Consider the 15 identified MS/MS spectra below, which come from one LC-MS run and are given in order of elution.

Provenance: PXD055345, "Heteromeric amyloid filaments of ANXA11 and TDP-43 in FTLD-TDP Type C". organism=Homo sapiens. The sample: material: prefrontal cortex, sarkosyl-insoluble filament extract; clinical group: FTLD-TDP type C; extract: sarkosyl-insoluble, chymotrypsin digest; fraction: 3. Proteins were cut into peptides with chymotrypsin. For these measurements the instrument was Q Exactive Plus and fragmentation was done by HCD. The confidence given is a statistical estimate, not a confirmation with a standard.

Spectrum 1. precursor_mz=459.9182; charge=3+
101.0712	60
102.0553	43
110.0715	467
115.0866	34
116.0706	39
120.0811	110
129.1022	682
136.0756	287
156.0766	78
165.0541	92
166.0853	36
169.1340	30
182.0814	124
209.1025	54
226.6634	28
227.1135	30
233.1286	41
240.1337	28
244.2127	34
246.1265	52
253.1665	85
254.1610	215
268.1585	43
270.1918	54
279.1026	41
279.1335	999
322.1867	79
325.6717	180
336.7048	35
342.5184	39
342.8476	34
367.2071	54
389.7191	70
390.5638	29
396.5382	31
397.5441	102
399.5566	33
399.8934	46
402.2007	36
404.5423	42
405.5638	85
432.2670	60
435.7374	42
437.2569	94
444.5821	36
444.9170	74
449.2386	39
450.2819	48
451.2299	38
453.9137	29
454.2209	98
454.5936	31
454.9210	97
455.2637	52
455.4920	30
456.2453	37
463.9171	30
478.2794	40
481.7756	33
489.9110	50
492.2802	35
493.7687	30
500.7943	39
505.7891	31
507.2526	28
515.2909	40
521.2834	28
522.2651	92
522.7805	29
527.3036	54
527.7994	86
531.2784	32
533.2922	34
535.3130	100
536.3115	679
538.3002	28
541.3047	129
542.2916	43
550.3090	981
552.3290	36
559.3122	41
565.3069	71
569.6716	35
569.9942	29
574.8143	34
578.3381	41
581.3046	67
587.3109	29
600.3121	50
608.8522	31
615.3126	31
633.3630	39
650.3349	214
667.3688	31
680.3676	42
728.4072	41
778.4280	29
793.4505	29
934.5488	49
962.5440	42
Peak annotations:
mz,ion
101.07,Q immonium
110.07,H immonium
136.08,Y immonium
182.08,y1
209.10,internal AH
253.17,b2-17
268.16,b4^2
270.19,b2
279.13,y2
322.19,internal LAH
325.67,b5^2
389.72,b6^2
437.26,b7-18^2
450.28,internal KLAH
453.91,precursor-18^3
481.78,b8^2
535.31,b4
541.30,b9-18^2
550.31,b9^2
600.31,y5
650.33,b5
728.41,y6
778.43,b6
962.54,b8
What it could be: {"LRQHDKLAHPY": "99%"}

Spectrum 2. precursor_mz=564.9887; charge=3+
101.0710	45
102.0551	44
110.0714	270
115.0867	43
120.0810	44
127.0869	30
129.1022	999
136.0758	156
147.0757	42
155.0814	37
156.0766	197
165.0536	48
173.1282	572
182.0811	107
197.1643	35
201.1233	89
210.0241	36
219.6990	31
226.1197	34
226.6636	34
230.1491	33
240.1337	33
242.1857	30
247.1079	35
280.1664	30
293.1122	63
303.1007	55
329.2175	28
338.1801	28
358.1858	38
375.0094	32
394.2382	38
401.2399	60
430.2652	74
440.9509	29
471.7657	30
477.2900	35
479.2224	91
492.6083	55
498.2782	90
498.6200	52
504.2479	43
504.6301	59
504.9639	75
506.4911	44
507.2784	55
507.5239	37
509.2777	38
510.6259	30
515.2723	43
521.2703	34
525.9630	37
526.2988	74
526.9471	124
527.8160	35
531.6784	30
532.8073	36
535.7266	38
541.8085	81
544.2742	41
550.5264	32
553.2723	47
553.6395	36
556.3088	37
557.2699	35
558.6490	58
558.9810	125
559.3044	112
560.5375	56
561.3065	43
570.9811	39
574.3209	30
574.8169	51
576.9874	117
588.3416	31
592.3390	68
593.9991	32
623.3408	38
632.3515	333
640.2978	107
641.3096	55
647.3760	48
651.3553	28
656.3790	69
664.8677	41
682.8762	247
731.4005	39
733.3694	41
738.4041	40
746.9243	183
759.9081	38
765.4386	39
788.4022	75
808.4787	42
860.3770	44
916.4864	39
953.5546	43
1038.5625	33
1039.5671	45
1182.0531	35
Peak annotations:
mz,ion
101.07,Q immonium
102.06,E immonium
136.08,Y immonium
173.13,a2
182.08,y1
201.12,b2
293.11,y2-18
329.22,b3
430.27,b4
498.28,b9-18^2
507.28,b9^2
558.98,precursor-18^3
559.30,precursor-17^3
574.82,y9-18^2
623.34,y10-18^2
632.35,y10^2
682.88,y11^2
738.40,b7-18
746.92,y12^2
808.48,y6
What it could be: {"SLKTPQTEKKLKEY": "99%"}

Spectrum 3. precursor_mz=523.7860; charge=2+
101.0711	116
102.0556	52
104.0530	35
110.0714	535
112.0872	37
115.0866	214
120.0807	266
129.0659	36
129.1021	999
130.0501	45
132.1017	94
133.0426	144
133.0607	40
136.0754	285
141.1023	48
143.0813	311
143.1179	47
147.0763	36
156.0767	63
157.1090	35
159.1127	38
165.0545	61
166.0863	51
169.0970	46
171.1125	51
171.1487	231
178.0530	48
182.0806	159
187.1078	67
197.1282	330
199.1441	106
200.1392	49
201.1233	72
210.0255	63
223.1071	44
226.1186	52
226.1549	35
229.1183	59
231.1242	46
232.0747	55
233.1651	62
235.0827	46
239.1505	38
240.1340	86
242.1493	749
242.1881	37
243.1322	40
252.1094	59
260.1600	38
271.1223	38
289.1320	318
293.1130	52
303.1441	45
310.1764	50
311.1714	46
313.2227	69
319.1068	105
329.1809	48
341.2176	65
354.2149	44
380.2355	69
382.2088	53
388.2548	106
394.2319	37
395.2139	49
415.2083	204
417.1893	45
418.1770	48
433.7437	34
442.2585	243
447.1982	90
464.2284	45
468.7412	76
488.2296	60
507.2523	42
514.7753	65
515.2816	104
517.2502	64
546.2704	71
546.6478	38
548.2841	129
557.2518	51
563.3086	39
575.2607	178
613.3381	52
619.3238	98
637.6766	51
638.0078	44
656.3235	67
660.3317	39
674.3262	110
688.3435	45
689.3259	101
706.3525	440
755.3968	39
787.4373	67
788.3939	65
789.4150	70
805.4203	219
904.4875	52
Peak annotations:
mz,ion
101.07,Q immonium
115.09,a2
132.10,y1
133.04,C(cam) immonium
143.08,b2
242.15,b3
243.13,y2-17
260.16,y2
313.22,a4
319.11,internal SAC(cam)
341.22,b4
388.25,y3
417.19,internal C(cam)KQ
418.18,internal VSAC(cam)
447.20,internal SAC(cam)K
488.23,internal AC(cam)KQ
514.78,precursor-18^2
548.28,y4
619.32,y5
688.34,y6-18
689.33,y6-17
706.35,y6
788.39,y7-17
805.42,y7
904.49,y8
What it could be: {"AAVVSAC(cam)KQL": "99%"}

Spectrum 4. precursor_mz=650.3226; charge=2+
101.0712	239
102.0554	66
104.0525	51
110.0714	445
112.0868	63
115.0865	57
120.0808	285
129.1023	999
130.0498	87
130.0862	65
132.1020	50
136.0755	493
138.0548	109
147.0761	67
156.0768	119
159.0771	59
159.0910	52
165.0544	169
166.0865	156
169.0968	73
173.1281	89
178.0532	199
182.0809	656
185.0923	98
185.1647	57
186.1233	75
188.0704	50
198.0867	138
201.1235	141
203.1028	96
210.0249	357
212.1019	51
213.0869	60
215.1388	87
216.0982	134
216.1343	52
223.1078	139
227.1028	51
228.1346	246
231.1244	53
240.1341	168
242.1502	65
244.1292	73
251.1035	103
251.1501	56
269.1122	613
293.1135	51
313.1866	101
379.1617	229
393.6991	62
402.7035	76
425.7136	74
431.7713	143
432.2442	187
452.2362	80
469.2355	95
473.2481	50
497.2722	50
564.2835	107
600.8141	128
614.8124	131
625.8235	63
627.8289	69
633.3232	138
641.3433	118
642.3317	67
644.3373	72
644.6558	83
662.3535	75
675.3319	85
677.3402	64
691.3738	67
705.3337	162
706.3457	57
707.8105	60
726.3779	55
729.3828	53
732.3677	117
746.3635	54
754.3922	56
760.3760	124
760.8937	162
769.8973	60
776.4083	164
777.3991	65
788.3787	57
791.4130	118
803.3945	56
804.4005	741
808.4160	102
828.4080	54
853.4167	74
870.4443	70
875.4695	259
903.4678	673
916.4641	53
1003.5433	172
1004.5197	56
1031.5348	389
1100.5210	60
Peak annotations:
mz,ion
101.07,Q immonium
104.05,M immonium
112.09,R-17 immonium
136.08,Y immonium
182.08,y1
185.09,b2-18
203.10,b2
251.10,y2-18
269.11,y2
379.16,y3-18
393.70,b7-18^2
402.70,b7^2
452.24,b8^2
473.25,b4
677.34,a6
705.33,b6
776.41,a7
804.40,b7
875.47,a8
903.47,b8
1031.53,b9
What it could be: {"TTNRMTVVQSY": "99%"}

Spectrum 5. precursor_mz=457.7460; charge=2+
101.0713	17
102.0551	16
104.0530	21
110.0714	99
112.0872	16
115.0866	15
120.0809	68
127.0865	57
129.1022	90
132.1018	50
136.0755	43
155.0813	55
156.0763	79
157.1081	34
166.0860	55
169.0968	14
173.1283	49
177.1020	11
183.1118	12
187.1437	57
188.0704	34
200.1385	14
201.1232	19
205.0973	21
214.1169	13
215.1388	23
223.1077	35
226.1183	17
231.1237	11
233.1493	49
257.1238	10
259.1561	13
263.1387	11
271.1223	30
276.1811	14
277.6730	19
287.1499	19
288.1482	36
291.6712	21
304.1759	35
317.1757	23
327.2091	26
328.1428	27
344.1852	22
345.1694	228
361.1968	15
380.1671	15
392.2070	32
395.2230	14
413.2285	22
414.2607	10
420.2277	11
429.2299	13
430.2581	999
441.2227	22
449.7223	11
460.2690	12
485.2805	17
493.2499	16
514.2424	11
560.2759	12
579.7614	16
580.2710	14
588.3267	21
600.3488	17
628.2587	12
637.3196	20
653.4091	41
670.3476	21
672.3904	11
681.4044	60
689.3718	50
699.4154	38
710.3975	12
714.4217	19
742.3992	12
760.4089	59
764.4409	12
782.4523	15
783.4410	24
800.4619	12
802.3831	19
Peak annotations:
mz,ion
101.07,Q immonium
112.09,R-17 immonium
127.09,a2
155.08,b2
205.10,y1
226.12,b3
361.20,y2
420.23,y7-18^2
429.23,y7^2
460.27,y3
588.33,y4
689.37,y5
710.40,b7
742.40,y6-18
760.41,y6
What it could be: {"GPATQVRW": "90%"}

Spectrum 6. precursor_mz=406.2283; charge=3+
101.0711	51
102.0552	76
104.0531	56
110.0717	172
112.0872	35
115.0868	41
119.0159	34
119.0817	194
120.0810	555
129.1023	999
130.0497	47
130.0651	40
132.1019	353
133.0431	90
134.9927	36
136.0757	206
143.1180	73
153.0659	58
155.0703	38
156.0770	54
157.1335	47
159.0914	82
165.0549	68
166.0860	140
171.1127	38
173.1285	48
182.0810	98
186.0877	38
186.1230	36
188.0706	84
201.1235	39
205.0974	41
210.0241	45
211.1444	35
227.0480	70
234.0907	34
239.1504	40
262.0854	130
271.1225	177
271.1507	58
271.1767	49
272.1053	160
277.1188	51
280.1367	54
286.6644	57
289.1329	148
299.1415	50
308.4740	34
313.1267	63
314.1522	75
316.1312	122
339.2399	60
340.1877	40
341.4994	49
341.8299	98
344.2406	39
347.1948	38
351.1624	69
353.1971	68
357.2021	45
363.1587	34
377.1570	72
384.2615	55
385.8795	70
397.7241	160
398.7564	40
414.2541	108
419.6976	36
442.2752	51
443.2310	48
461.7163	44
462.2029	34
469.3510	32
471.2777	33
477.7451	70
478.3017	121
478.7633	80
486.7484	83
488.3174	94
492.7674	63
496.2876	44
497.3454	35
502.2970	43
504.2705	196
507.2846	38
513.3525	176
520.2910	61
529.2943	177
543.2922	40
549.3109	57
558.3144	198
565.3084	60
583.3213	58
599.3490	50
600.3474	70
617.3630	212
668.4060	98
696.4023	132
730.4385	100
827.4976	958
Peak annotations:
mz,ion
102.06,E immonium
112.09,R-17 immonium
132.10,y1
133.04,C(cam) immonium
234.09,a2
262.09,b2
339.24,internal KPL
340.19,internal PLE
414.25,y7^2
443.23,b7^2
477.75,b8-18^2
478.30,y8^2
486.75,b8^2
488.32,y4
496.29,internal PLER
543.29,b9^2
549.31,y9-18^2
558.31,y9^2
583.32,internal PLERS
599.35,y5-18
617.36,y5
696.40,internal PLERSL
730.44,y6
827.50,y7
What it could be: {"TC(cam)KPLERSLL": "99%"}

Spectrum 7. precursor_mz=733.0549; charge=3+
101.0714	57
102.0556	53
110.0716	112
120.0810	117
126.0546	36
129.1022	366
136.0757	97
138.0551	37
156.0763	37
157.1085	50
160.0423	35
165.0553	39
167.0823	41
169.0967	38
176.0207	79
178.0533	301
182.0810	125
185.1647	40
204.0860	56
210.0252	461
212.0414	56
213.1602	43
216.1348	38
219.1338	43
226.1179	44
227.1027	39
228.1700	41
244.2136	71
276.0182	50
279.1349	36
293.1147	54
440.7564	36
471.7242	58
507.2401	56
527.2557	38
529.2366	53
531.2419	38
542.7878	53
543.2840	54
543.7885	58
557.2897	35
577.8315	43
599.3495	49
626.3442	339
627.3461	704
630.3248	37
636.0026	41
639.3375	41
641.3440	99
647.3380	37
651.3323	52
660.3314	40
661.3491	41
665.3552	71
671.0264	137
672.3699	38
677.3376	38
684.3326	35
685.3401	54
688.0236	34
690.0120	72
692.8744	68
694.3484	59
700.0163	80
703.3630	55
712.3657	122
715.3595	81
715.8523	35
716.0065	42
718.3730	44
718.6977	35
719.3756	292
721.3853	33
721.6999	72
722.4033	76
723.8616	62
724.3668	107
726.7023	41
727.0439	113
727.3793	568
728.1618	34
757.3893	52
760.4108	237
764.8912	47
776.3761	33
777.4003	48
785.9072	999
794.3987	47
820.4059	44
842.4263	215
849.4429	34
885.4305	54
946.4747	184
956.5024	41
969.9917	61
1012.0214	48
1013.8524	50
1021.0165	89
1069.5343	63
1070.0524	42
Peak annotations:
mz,ion
101.07,Q immonium
102.06,E immonium
440.76,b7^2
599.35,a5
626.34,b10^2
627.35,b5
719.38,b12^2
727.04,precursor-18^3
727.38,precursor-17^3
760.41,y6
777.40,y13-17^2
785.91,y13^2
946.47,y8
956.50,y16^2
1012.02,y17-18^2
What it could be: {"RELVEPRKQDADSLQRAW": "90%"}

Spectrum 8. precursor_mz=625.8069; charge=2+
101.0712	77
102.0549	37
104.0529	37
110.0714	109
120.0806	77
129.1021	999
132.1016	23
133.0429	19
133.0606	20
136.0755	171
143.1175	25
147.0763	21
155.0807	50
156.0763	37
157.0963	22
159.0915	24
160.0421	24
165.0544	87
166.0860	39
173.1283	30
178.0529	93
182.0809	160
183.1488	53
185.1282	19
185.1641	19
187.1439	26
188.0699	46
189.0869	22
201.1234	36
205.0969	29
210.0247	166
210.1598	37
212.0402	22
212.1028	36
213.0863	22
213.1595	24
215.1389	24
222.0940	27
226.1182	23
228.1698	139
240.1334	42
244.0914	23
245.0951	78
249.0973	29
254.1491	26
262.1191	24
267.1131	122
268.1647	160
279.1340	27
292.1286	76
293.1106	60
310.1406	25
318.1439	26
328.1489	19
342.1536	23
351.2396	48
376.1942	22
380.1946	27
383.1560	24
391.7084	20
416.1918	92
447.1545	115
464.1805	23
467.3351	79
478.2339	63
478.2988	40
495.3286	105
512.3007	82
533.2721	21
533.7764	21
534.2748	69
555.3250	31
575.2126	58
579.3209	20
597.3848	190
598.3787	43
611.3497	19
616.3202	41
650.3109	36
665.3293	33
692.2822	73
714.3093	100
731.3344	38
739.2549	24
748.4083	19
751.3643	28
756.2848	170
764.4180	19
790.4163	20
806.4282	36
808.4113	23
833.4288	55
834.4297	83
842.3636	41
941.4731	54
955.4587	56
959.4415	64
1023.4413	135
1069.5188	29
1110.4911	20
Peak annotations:
mz,ion
101.07,Q immonium
104.05,M immonium
136.08,Y immonium
182.08,y1
210.16,b2-18
228.17,b2
292.13,y2-18
293.11,y2-17
310.14,y2
467.34,a5
478.30,b5-17
495.33,b5
692.28,y6-64
739.25,y6-17
756.28,y6
941.47,b9
959.44,y9-64
1023.44,y9
What it could be: {"KVPGLPM(ox)SDQY": "90%"}

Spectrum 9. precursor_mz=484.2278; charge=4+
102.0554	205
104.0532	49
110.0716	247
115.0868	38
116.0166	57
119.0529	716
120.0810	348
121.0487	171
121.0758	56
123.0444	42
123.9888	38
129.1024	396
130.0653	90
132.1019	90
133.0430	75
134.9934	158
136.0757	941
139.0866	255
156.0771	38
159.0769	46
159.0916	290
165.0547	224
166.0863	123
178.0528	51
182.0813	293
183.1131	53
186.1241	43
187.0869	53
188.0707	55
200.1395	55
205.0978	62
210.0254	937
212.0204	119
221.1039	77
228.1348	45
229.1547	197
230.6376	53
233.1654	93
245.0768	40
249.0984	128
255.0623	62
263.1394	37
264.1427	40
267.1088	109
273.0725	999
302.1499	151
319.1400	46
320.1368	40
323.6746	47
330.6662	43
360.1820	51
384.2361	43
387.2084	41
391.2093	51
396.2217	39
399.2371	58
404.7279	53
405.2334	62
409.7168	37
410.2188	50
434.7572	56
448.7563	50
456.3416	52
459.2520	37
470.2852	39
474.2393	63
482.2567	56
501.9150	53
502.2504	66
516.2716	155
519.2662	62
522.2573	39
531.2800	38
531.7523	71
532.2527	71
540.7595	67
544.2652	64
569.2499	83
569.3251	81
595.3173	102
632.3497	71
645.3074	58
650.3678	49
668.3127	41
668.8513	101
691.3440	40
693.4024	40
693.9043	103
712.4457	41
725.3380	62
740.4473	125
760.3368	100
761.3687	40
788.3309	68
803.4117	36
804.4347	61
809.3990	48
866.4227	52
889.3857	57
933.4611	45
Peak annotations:
mz,ion
102.06,a1
110.07,H immonium
133.04,C(cam) immonium
136.08,Y immonium
159.09,W immonium
182.08,y1
249.10,b2-18
267.11,b2
320.14,b3-18
384.24,internal GVRA
409.72,b7-18^2
474.24,b8-18^2
519.27,b5-18
531.75,b9-18^2
532.25,b9-17^2
540.76,b9^2
569.25,y4
632.35,b6-18
650.37,b6
668.31,y5
725.34,y6
761.37,b13^2
What it could be: {"EHAKALWEDEGVRAC(cam)Y": "99%"}

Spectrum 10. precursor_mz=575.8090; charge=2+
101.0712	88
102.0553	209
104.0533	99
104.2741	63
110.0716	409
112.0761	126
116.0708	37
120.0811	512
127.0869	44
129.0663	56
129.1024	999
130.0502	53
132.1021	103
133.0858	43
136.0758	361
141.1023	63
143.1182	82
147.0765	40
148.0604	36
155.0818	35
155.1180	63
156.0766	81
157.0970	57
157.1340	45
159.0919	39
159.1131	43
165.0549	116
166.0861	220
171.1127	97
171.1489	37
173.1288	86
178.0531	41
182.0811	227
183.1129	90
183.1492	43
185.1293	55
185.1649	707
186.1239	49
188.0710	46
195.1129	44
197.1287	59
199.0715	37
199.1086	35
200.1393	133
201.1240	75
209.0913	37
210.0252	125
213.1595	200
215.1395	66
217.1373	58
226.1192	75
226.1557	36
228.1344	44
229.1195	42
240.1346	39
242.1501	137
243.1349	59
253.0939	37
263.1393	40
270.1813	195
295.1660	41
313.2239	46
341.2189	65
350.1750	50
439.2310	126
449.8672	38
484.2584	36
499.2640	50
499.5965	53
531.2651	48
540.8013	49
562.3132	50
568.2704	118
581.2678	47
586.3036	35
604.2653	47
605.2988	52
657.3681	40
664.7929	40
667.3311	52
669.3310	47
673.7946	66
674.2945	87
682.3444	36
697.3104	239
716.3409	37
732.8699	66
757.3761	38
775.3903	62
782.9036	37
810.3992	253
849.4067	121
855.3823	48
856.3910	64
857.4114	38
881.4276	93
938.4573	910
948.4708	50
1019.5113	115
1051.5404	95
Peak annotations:
mz,ion
102.06,E immonium
136.08,Y immonium
182.08,y1
185.16,a2
213.16,b2
242.15,internal LGA
270.18,b3
313.22,a4
341.22,b4
439.23,y3
568.27,y4
697.31,y5
810.40,y6
881.43,y7
938.46,y8
1051.54,y9
What it could be: {"VLGALEETRY": "99%"}

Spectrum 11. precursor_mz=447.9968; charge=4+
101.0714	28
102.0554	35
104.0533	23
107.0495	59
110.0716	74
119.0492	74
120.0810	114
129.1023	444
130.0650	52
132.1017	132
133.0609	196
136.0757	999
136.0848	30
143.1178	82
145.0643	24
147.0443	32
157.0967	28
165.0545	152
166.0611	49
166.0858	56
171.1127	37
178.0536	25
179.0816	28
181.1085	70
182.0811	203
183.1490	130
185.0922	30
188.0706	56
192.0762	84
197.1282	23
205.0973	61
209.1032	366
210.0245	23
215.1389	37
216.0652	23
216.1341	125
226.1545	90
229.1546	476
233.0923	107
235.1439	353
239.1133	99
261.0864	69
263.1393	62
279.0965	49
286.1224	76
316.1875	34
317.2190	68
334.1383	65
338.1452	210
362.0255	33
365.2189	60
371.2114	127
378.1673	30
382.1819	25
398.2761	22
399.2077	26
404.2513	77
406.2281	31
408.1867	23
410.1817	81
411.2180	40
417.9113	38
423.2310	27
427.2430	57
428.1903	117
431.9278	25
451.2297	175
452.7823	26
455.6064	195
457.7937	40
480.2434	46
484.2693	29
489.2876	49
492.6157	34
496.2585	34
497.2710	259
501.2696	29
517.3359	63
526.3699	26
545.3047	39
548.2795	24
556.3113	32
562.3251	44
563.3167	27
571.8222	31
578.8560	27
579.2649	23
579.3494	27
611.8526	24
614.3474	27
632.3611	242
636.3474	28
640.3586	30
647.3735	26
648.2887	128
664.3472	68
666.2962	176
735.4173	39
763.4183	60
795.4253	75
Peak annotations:
mz,ion
102.06,E immonium
110.07,H immonium
136.08,Y immonium
181.11,a2
182.08,y1
209.10,b2
279.10,y2-17
338.15,b3
398.28,internal KVGL
411.22,b7-18^2
427.24,b12^3
451.23,b4
545.30,internal PKYGV
548.28,b5
611.85,b11^2
640.36,b12^2
What it could be: {"AHELPKYGVKVGLTNY": "99%"}

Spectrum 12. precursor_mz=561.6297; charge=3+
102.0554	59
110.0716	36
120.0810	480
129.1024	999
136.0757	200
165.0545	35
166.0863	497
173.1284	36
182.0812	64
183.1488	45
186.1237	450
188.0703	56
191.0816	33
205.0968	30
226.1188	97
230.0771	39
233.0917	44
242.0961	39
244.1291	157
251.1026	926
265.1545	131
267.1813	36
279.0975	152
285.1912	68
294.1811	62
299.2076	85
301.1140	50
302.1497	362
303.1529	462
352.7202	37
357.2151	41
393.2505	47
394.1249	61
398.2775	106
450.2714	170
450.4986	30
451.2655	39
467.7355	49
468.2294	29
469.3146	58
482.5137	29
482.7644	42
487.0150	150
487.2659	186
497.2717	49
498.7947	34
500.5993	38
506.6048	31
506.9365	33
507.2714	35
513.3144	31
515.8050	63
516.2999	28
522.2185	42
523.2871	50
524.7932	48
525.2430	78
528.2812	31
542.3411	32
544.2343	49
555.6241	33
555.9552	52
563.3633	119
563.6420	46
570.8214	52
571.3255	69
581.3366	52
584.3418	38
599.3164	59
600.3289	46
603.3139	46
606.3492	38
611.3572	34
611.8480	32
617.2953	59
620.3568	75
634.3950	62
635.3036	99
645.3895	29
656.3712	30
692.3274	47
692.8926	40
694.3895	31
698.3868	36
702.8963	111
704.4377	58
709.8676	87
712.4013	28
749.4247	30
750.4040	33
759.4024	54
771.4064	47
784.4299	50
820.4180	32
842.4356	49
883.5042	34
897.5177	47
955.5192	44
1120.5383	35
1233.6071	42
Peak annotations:
mz,ion
120.08,F immonium
136.08,Y immonium
166.09,y1
186.12,internal GK
230.08,internal ND
244.13,internal DK
251.10,a2
265.15,y2
279.10,b2
285.19,internal GKV
299.21,internal KIG
301.11,internal NDA
357.22,internal DKI
393.25,y3
394.12,b3
398.28,internal IGKV
450.27,y4
467.74,b8^2
522.22,b4
523.29,y14^3
524.79,y10^2
525.24,b9^2
555.62,precursor-18^3
555.96,precursor-17^3
581.34,y11^2
617.30,b5-18
634.40,y6
635.30,b5
645.39,y12^2
692.33,b6
694.39,y13-17^2
702.90,y13^2
709.87,b13^2
749.42,y7
750.40,b14-18^2
759.40,b14^2
784.43,y14^2
820.42,b7
1120.54,b10
1233.61,b11
What it could be: {"DYDKIGKNDAIGKVF": "99%"}

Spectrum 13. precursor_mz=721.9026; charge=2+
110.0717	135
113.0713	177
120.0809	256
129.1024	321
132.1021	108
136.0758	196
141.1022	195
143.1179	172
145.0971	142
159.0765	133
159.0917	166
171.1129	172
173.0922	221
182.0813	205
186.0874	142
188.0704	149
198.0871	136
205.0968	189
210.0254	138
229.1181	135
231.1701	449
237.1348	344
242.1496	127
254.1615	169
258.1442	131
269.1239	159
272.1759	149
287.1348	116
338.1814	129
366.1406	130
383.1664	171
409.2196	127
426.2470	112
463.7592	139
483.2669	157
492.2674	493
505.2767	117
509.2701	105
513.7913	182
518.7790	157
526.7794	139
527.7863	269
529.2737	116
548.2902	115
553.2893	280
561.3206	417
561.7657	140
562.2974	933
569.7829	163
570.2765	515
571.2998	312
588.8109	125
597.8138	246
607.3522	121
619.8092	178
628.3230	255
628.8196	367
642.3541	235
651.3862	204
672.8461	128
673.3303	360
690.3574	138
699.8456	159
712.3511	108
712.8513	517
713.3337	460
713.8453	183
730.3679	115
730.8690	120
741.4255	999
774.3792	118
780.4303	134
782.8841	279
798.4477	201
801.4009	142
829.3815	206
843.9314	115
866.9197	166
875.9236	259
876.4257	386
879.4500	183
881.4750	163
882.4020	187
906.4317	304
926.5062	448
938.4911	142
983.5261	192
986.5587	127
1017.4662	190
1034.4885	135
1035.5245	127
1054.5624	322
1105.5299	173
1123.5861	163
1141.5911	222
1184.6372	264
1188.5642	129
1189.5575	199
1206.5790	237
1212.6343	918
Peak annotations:
mz,ion
132.10,y1
145.10,a2
173.09,b2
231.17,y2
258.14,internal SAV
287.13,internal GASA
463.76,b9^2
483.27,b10-18^2
492.27,b10^2
518.78,b11-18^2
527.79,b11^2
529.27,b5
562.30,b12-18^2
571.30,b12^2
597.81,b13-18^2
642.35,b6
741.43,b7
780.43,b8-18
798.45,b8
926.51,b9
983.53,b10
1054.56,b11
1123.59,b12-18
1141.59,b12
1184.64,a13
1212.63,b13
What it could be: {"ATAERLVGQGASAVL": "99%"}

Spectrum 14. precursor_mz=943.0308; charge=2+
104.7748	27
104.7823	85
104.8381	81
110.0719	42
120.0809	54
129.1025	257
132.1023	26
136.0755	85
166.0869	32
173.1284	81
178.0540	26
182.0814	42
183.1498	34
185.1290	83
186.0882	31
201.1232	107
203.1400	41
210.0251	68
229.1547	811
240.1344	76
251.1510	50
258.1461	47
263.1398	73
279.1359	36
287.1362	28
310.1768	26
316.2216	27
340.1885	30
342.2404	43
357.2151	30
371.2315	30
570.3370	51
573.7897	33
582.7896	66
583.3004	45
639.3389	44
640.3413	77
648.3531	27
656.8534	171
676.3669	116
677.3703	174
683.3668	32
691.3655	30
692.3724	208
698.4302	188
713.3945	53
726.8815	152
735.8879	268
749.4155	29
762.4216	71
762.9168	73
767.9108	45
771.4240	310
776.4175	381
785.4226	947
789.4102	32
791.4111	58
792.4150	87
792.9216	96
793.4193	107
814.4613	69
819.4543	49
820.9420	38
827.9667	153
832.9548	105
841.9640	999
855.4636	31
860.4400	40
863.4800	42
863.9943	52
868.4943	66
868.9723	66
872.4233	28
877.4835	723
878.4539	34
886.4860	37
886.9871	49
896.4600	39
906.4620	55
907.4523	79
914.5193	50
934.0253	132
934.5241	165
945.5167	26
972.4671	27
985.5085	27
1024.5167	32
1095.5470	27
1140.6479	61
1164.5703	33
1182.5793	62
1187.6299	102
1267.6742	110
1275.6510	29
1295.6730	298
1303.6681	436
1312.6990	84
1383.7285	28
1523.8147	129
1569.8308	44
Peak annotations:
mz,ion
120.08,F immonium
132.10,y1
185.13,y2-18
203.14,y2
240.13,b2-18
258.15,b2
316.22,y3
340.19,b3-17
357.22,b3
371.23,internal ASVI
570.34,b5
656.85,b12^2
683.37,b13-18^2
692.37,b13^2
698.43,b6
726.88,b14-18^2
735.89,b14^2
776.42,b15-18^2
785.42,b15^2
814.46,y16^2
832.95,b16-18^2
841.96,b16^2
868.97,b17-17^2
877.48,b17^2
934.03,precursor-18^2
934.52,precursor-17^2
1140.65,b10
1187.63,y12
1295.67,b12-17
1312.70,b12
1383.73,b13
1569.83,b15
What it could be: {"KEVGRKPPTFGDASVIAL": "99%"}

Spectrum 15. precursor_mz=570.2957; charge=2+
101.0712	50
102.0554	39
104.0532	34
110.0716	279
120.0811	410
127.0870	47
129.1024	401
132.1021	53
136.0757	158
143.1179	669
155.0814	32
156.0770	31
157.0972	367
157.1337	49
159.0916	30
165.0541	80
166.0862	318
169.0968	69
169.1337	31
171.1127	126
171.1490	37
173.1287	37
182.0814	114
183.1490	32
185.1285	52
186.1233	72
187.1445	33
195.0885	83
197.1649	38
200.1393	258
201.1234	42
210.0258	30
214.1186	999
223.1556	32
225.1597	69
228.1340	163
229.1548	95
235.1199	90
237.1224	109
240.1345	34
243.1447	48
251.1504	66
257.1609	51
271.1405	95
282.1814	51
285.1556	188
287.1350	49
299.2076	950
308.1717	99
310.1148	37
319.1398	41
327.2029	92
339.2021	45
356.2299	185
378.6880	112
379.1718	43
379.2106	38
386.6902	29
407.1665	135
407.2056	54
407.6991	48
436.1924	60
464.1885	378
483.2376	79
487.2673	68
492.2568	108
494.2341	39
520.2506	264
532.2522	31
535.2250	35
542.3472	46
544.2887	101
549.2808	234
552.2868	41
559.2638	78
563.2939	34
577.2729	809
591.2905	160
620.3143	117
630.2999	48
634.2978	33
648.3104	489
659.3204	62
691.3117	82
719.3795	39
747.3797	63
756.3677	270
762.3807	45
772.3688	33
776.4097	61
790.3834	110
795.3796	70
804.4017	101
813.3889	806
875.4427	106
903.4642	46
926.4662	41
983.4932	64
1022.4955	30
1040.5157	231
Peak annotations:
mz,ion
110.07,H immonium
120.08,F immonium
129.10,a2
157.10,b2
166.09,y1
186.12,a3
214.12,b3
228.13,internal GGI
237.12,y2
285.16,internal GGIG
299.21,a4
308.17,internal GHI
310.11,internal DGH
327.20,b4
378.69,y7^2
379.21,internal GHIA
386.69,b9-18^2
407.17,internal PDGH
487.27,y4
520.25,internal PDGHI
544.29,y5
591.29,internal PDGHIA
659.32,y6
756.37,y7
772.37,b9-18
790.38,b9
795.38,y8-18
813.39,y8
903.46,b10
926.47,y9
983.49,y10
1022.50,y11-18
1040.52,y11
What it could be: {"VGGIGPDGHIAF": "99%"}